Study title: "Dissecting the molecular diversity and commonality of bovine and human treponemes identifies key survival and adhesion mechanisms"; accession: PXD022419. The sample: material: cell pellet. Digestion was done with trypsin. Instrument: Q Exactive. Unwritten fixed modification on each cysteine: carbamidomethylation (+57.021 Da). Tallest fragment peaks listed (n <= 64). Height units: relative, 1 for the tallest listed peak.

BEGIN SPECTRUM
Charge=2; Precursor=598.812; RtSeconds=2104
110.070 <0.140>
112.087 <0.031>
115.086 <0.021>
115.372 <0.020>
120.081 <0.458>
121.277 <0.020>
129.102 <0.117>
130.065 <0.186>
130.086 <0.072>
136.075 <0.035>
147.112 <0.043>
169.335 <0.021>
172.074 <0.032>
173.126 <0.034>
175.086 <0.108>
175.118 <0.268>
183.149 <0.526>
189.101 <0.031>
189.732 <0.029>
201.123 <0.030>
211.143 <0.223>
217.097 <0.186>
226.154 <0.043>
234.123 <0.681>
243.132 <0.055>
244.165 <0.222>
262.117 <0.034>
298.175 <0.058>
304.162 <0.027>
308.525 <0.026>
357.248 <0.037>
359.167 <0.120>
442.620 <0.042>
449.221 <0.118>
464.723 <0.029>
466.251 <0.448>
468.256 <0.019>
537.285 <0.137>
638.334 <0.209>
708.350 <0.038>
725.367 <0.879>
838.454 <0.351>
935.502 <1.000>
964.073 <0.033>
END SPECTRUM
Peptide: NFPLSTAPGHR
How sure: 0.99
Mods: none
Chemical formula: C53H81N17O15
Monoisotopic mass: 1195.6098 Da
Share of listed intensity explained: 80%
Bonds covered: 7 of 10
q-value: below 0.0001
From protein: Purine nucleoside phosphorylase (HMPREF9195_00409, A0AA87TFM3)
Residues: 52-62
Observed mass: 1195.609 Da
Assignments: y1 (175.118), y4 (466.251), y5 (537.285), y6 (638.334), y7 (725.367), y8 (838.454), y9 (935.502), y9(2+) (468.256), b2 (262.117), b3 (359.167), y4-17 (449.221), y7-17 (708.350), a2 (234.123), internal-LS-28 (173.126), internal-PL-28 (183.149), internal-LS (201.123), internal-PL (211.143), internal-PLS (298.175), immonium H (110.070), immonium R-17 (112.087), immonium F (120.081)